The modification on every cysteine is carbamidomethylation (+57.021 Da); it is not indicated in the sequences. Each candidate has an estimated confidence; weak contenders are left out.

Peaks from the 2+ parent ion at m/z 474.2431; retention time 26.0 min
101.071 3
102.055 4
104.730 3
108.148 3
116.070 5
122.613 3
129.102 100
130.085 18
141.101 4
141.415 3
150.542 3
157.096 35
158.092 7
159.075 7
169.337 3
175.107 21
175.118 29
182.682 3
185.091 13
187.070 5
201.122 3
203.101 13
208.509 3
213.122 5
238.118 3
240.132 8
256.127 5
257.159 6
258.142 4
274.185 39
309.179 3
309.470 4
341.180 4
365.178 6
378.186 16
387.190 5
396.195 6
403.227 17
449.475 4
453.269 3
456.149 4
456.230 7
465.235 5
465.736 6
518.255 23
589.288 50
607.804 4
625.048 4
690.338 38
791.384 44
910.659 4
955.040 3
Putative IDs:
- GVTTADEVR | confident
Modified residues: none
Chemical formula: C38H66N12O16
Calculated monoisotopic mass: 946.4720 Da
Error: -0.3 ppm
Matched intensity: 78%
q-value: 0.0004
Protein: Adenosine deaminase (Bm2023, A0A4E9EUF1)
Species: Brugia malayi
Precursor neutral mass: 946.472 Da
Order not fixed by the main ion series: G1-V2
Fragment matches:
101.071 3 n/a
102.055 4 imm. E
104.730 3 n/a
108.148 3 n/a
116.070 5 n/a
122.613 3 n/a
129.102 100 a2
130.085 18 n/a
141.101 4 n/a
141.415 3 n/a
150.542 3 n/a
157.096 35 b2
158.092 7 y1-NH3
159.075 7 internal-AD-CO
169.337 3 n/a
175.107 21 internal-TT-CO
175.118 29 y1
182.682 3 n/a
185.091 13 internal-TT-H2O
187.070 5 internal-AD
201.122 3 internal-VT
203.101 13 internal-TT
208.509 3 n/a
213.122 5 n/a
238.118 3 n/a
240.132 8 b3-H2O
256.127 5 n/a
257.159 6 y2-NH3
258.142 4 b3
274.185 39 y2
309.179 3 n/a
309.470 4 n/a
341.180 4 b4-H2O
365.178 6 n/a
378.186 16 n/a
387.190 5 y7-H2O^2
396.195 6 y7^2
403.227 17 y3
449.475 4 n/a
453.269 3 n/a
456.149 4 n/a
456.230 7 n/a
465.235 5 p-H2O^2
465.736 6 n/a
518.255 23 y4
589.288 50 y5
607.804 4 n/a
625.048 4 n/a
690.338 38 y6
791.384 44 y7
910.659 4 n/a
955.040 3 n/a

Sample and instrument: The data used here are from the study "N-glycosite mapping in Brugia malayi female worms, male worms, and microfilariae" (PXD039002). Organism: Brugia malayi. Sample details: material: whole worms; time: adult female; treatment: PNGase F deglycosylation in 18O water; extract: total tryptic peptides (no enrichment). Proteins were proteolysed with trypsin. Fragmentation: HCD; instrument: Q Exactive.